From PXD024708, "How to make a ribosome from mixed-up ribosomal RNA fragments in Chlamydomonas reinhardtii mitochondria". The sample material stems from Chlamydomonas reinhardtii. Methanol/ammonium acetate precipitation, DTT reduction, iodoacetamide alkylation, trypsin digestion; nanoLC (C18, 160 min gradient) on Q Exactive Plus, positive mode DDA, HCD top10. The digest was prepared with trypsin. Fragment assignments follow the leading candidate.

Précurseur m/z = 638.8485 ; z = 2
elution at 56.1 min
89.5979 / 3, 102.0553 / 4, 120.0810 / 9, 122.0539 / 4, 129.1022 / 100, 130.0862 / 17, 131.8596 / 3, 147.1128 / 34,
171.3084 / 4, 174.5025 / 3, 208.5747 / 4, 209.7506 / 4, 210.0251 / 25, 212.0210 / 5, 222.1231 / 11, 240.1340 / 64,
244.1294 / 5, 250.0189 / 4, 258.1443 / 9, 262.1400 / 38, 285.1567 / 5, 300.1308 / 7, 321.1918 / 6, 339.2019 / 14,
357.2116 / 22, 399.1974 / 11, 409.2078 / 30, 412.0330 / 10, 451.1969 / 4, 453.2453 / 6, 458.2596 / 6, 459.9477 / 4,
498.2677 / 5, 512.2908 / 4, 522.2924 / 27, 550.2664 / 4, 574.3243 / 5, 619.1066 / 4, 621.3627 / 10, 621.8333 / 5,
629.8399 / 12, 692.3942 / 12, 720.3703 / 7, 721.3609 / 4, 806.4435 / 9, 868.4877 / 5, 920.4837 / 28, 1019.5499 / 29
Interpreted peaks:
- y1, 147.1128
- y2, 262.1400
- y3, 409.2078
- y4, 522.2924
- y5, 621.3627
- y6, 692.3942
- y7, 806.4435
- y8, 920.4837
- y9, 1019.5499
- y10^2+, 574.3243
- b2, 258.1443
- b3, 357.2116
- b8, 868.4877
- y1-18, 129.1022
- y1-17, 130.0862
- y2-18, 244.1294
- b2-18, 240.1340
- b3-18, 339.2019
- b4-18, 453.2453
- a1, 102.0553
- parent-18^2+, 629.8399
- NAV internal, 285.1567
- NNA internal, 300.1308
- VNNA internal, 399.1974
- immonium F, 120.0810
Top hit: EKVNNAVLFDK
P(correct): 99%
Formula: C57H93N15O18; Precursor error: +0.1 ppm; Cleavages seen: 10 of 10; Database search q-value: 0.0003; From protein: 40S ribosomal protein S25 (CHLRE_08g382500v5, A8IZ36); Taxon: Chlamydomonas reinhardtii; Precursor neutral mass: 1275.682 Da